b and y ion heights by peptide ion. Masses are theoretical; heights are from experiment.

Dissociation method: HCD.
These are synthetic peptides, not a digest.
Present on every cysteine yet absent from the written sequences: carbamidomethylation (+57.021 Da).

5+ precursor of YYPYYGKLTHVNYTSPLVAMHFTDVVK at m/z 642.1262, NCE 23
(147.113 12) = y1; (173.128 3) = y3(2+); (246.181 3) = y2; (327.134 100) = b2; (345.250 8) = y3;
(423.229 9) = y7(2+); (424.187 6) = b3; (452.916 16) = y12(3+); (462.568 2) = b11(3+); (481.927 3) = y13(3+);
(488.750 3) = y8(2+); (500.582 1) = b12(3+); (524.268 7) = y9(2+); (554.937 1) = b13(3+); (561.324 3) = y5;
(573.802 10) = y10(2+); (630.344 8) = y11(2+); (641.001 3) = y17(3+); (643.814 3) = b10(2+); (678.871 30) = y12(2+);
(708.393 7) = y6; (722.387 13) = y13(2+); (750.370 3) = b12(2+); (758.065 4) = y20(3+); (772.911 6) = y14(2+);
(819.770 6) = y22(3+); (845.452 5) = y7; (854.442 6) = y15(2+); (874.125 16) = y23(3+); (882.425 2) = b14(2+);
(911.464 9) = y16(2+); (925.941 4) = b15(2+); (928.479 6) = y24(3+); (1047.529 3) = y9

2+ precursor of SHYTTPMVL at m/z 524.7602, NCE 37
(132.102 69) = y1; (225.098 100) = b2; (231.170 37) = y2; (388.162 86) = b3; (489.209 30) = b4;
(590.257 66) = b5; (687.310 12) = b6; (818.350 22) = b7

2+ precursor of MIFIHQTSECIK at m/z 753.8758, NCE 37
(147.113 37) = y1; (245.132 100) = b2; (260.197 12) = y2; (392.200 43) = b3; (420.228 21) = y3;
(501.737 26) = y8(2+); (505.284 2) = b4; (549.270 9) = y4; (558.279 3) = y9(2+); (636.302 18) = y5;
(642.343 10) = b5; (737.350 39) = y6; (770.402 8) = b6; (865.408 20) = y7; (871.449 5) = b7;
(958.482 2) = b8; (1002.467 39) = y8; (1087.524 4) = b9; (1115.551 6) = y9; (1262.620 7) = y10

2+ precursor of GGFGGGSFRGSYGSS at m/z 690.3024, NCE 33
(106.050 18) = y1; (115.050 5) = b2; (193.082 34) = y2; (250.103 6) = y3; (262.119 25) = b3;
(319.140 16) = b4; (376.162 4) = b5; (412.196 2) = b9(2+); (413.167 4) = y4; (433.183 2) = b6;
(440.707 1) = b10(2+); (474.215 1) = y9(2+); (559.747 1) = y12(2+); (594.265 1) = b13(2+); (633.281 1) = y13(2+);
(713.321 11) = y7; (823.385 9) = b9; (860.390 18) = y8; (880.406 4) = b10; (947.422 21) = y9;
(967.438 16) = b11; (1004.443 35) = y10; (1061.465 58) = y11; (1118.486 100) = y12; (1130.501 14) = b12;
(1187.523 14) = b13; (1265.555 2) = y13; (1274.555 1) = b14

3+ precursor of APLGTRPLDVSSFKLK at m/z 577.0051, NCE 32
(147.113 14) = y1; (169.097 30) = b2; (260.197 13) = y2; (282.181 5) = b3; (298.679 1) = b6(2+);
(339.203 3) = b4; (355.216 2) = y6(2+); (388.292 4) = y3; (461.261 4) = b9(2+); (462.263 1) = y8(2+);
(510.795 2) = b10(2+); (567.332 1) = y10(2+); (596.352 1) = b6; (622.392 5) = y5; (645.382 2) = y11(2+);
(695.906 6) = y12(2+); (709.424 9) = y6; (724.417 100) = y13(2+); (735.409 2) = b14(2+); (780.959 94) = y14(2+);
(791.951 1) = b15(2+); (829.485 11) = y15(2+); (921.515 4) = b9; (923.520 2) = y8; (1020.584 1) = b10;
(1133.656 2) = y10; (1194.648 1) = b12; (1341.716 1) = b13

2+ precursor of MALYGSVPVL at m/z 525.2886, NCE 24
(132.102 71) = y1; (203.085 8) = b2; (231.170 10) = y2; (328.223 100) = y3; (427.292 10) = y4;
(722.354 69) = b7; (819.407 12) = b8; (918.475 29) = b9

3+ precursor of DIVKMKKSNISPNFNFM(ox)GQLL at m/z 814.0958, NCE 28
(132.102 15) = y1; (229.118 47) = b2; (245.186 100) = y2; (328.187 12) = b3; (579.339 34) = b10(2+);
(587.322 9) = b5; (622.855 40) = b11(2+); (724.370 9) = y6; (728.403 31) = b13(2+); (801.937 38) = b14(2+);
(838.413 10) = y7; (858.959 94) = b15(2+); (932.493 81) = b16(2+); (1006.011 36) = b17(2+); (1034.521 29) = b18(2+);
(1098.551 82) = b19(2+); (1157.671 10) = b10

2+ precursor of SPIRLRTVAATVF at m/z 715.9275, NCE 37
(166.086 48) = y1; (185.092 21) = b2; (265.155 36) = y2; (362.235 18) = b6(2+); (412.759 9) = b7(2+);
(454.277 26) = b4; (462.293 6) = b8(2+); (489.293 45) = y9(2+); (497.811 23) = b9(2+); (533.330 30) = b10(2+);
(567.343 10) = y10(2+); (567.361 10) = b5; (583.854 100) = b11(2+); (633.388 42) = b12(2+); (672.411 18) = y12(2+);
(977.578 63) = y9

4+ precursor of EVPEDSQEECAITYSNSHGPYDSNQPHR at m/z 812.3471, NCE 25
(175.119 3) = y1; (205.119 2) = y3(2+); (229.118 12) = b2; (369.686 3) = y6(2+); (409.231 8) = y3;
(537.289 1) = y4; (585.768 1) = y10(2+); (586.924 2) = y15(3+); (620.607 11) = y16(3+); (651.332 2) = y5;
(654.297 3) = y11(2+); (658.301 6) = y17(3+); (681.980 1) = y18(3+); (697.813 3) = y12(2+); (735.324 3) = y19(3+);
(738.364 5) = y6; (754.835 6) = y13(2+); (785.331 2) = b7; (798.351 26) = y14(2+); (821.352 1) = y21(3+);
(879.883 42) = y15(2+); (893.049 2) = y23(3+); (914.374 2) = b8; (930.406 100) = y16(2+); (931.392 31) = y24(3+);
(974.406 2) = y25(3+); (986.948 34) = y17(2+); (1006.757 59) = y26(3+); (1022.467 19) = y18(2+); (1043.416 2) = b9;
(1102.482 11) = y19(2+); (1113.507 2) = y9; (1167.004 5) = y20(2+); (1170.529 5) = y10; (1203.447 2) = b10;
(1231.525 4) = y21(2+); (1274.484 4) = b11; (1387.568 1) = b12; (1396.584 3) = y24(2+); (1461.105 1) = y25(2+)

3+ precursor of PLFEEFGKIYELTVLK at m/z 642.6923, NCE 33
(147.113 58) = y1; (211.144 88) = b2; (260.197 45) = y2; (460.313 14) = y4; (487.255 18) = b4;
(616.298 19) = b5; (702.440 18) = y6; (720.411 21) = y12(2+); (763.366 21) = b6; (784.932 46) = y13(2+);
(858.466 100) = y14(2+); (865.503 63) = y7; (915.008 40) = y15(2+); (978.587 25) = y8; (1163.703 19) = y10

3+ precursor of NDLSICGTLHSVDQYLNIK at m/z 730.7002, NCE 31
(147.113 22) = y1; (230.077 100) = b2; (244.166 6) = y4(2+); (260.197 17) = y2; (343.161 50) = b3;
(374.240 24) = y3; (430.193 10) = b4; (487.324 10) = y4; (543.277 2) = b5; (608.820 14) = y10(2+);
(650.387 6) = y5; (665.362 5) = y11(2+); (744.396 16) = y13(2+); (778.446 13) = y6; (824.412 61) = y14(2+);
(880.954 34) = y15(2+); (893.473 14) = y7; (924.470 65) = y16(2+); (981.012 22) = y17(2+); (992.541 9) = y8;
(1038.525 3) = y18(2+); (1079.573 27) = y9; (1198.552 6) = b11; (1216.632 24) = y10; (1329.716 4) = y11;
(1487.785 4) = y13

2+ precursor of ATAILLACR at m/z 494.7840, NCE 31
(173.092 12) = b2; (175.119 7) = y1; (244.129 9) = b3; (316.681 2) = y5(2+); (335.150 6) = y2;
(357.213 13) = b4; (373.223 1) = y6(2+); (406.187 33) = y3; (459.266 1) = y8(2+); (470.297 3) = b5;
(519.271 65) = y4; (583.381 1) = b6; (632.355 100) = y5; (654.419 1) = b7; (745.439 29) = y6;
(816.476 38) = y7; (917.524 2) = y8

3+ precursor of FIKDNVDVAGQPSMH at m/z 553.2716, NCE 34
(156.077 100) = y1; (261.160 3) = b2; (287.117 7) = y2; (374.149 5) = y3; (416.714 4) = b7(2+);
(471.202 33) = y4; (471.211 33) = y9(2+); (618.325 5) = b5; (656.282 8) = y6; (717.393 5) = b6;
(727.319 12) = y7; (832.420 18) = b7